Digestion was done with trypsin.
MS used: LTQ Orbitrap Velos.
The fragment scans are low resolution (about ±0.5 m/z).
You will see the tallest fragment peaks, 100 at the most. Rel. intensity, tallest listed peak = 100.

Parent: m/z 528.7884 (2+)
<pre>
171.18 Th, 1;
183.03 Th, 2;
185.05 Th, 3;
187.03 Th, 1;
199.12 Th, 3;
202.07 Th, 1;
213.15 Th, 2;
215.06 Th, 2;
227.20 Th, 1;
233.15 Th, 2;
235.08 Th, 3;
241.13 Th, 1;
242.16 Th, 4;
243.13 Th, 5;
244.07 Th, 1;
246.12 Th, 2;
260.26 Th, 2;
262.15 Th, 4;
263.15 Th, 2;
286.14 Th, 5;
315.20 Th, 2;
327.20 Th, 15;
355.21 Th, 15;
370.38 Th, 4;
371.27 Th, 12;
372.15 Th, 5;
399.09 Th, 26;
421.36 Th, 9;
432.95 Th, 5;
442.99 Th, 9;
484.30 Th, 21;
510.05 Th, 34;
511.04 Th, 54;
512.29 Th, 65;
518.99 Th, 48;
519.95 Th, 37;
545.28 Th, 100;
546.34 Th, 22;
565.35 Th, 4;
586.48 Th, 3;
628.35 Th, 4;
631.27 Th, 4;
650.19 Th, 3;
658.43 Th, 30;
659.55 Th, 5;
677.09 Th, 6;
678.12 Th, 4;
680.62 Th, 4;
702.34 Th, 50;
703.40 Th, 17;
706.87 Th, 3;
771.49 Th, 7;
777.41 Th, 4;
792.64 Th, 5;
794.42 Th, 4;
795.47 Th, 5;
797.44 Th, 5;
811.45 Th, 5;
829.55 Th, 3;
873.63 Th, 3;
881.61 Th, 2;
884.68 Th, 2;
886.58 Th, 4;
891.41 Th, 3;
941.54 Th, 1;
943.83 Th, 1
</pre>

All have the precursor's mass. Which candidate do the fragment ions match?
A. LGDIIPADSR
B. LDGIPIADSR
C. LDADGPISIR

Option: A; peptide: LGDIIPADSR. Match counts for b and y ions: 12 for A, 8 for B and 1 for C.

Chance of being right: 0.99
Assignments:
545.28 → y5
512.29 → b5
658.43 → y6
399.09 → b4
546.34 → y5 M+1
484.30 → a5
371.27 → a4
771.49 → y7
659.55 → y6 M+1
795.47 → b8
286.14 → b3
262.15 → y2
886.58 → y8
777.41 → b8-H2O